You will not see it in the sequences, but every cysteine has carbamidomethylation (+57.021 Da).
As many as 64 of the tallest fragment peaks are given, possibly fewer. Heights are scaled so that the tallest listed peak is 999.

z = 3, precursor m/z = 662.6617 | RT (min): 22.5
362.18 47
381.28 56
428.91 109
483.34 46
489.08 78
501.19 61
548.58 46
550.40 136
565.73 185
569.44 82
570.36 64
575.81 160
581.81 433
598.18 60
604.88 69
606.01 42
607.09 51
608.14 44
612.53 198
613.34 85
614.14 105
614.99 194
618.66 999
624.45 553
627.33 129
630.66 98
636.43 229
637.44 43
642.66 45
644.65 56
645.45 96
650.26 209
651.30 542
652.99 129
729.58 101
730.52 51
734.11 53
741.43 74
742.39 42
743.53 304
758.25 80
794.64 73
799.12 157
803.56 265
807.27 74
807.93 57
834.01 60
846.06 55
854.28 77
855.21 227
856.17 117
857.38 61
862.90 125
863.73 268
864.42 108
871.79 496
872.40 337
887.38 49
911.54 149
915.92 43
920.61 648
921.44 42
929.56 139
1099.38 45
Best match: DQHFRGDNEEQEKLLK
Confidence in the match: high
Modifications: none | Formula: C84H132N26O30 | Monoisotopic mass: 1984.9603 Da | Intensity explained: 40% | Cleavages seen: 10 of 15 | Observed mass: 1984.963 Da
Fragment annotation:
  381.28 b3+
  428.91 b7++
  483.34 y4-H2O+
  550.40 b9++
  565.73 y9++
  581.81 y14+++
  614.99 b10++
  624.45 y15+++
  630.66 y5+
  743.53 b12++
  758.25 y6+
  803.56 y13++
  807.27 b13++
  871.79 y14++
  887.38 y7+
  911.54 b15-H2O++
  920.61 b15++
  1099.38 b9+

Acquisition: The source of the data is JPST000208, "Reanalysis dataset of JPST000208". Sample species: Homo sapiens. Sample conditions: material: cultured cells; health: colorectal cancer; mixed cell lines: SW480 (non-metastatic) and SW620 (metastatic). Protein digestion was performed with trypsin. The spectra were recorded on LTQ Orbitrap Velos. MS2 resolution: low (0.5 m/z tolerance).